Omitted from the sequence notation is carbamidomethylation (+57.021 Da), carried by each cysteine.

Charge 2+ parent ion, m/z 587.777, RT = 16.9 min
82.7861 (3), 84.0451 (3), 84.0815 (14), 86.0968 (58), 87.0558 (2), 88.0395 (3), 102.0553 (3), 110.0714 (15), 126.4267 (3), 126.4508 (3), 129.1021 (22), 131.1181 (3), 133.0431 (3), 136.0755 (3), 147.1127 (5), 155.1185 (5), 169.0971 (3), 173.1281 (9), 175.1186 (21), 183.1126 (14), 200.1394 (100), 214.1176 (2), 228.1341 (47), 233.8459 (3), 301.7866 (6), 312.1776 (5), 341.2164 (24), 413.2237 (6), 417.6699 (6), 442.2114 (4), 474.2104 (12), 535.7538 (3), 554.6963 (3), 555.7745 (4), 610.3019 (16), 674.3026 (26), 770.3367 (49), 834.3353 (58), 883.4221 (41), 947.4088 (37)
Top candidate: NLLCNM(+15.99)THR
P(correct): 99%
Modified residues: oxidation on M6; Elemental formula: C46H79N17O15S2; Theoretical neutral mass: 1173.5383 Da; Intensity explained: 83%; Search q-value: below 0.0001; Source protein: Glutamate synthase [NADH] (SMACR_02431, A0A8S8ZNE8); Order not fixed by the main ion series: N1-L2, N5-M6
Explained peaks: {"86.0968": "imm L/I", "87.0558": "a1", "110.0714": "imm H", "133.0431": "imm C(cam)", "175.1186": "y1", "200.1394": "a2", "228.1341": "b2", "312.1776": "y2", "341.2164": "b3", "413.2237": "y3", "417.6699": "y6^2+", "442.2114": "y7-64^2+", "474.2104": "y7^2+", "555.7745": "parent-64^2+", "610.3019": "y5-64", "674.3026": "y5", "770.3367": "y6-64", "834.3353": "y6", "883.4221": "y7-64", "947.4088": "y7"}

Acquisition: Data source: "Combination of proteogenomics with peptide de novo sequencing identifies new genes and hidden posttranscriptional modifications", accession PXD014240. The material is from Sordaria macrospora. Recorded for this sample: strain: R19027 (wild type); genotype: wild type; genome: PRJNA391581; material: mycelium; time: 7 days; medium: BMM liquid medium; method: trypsin digestion, pH 8. Peptides were generated by digestion with trypsin.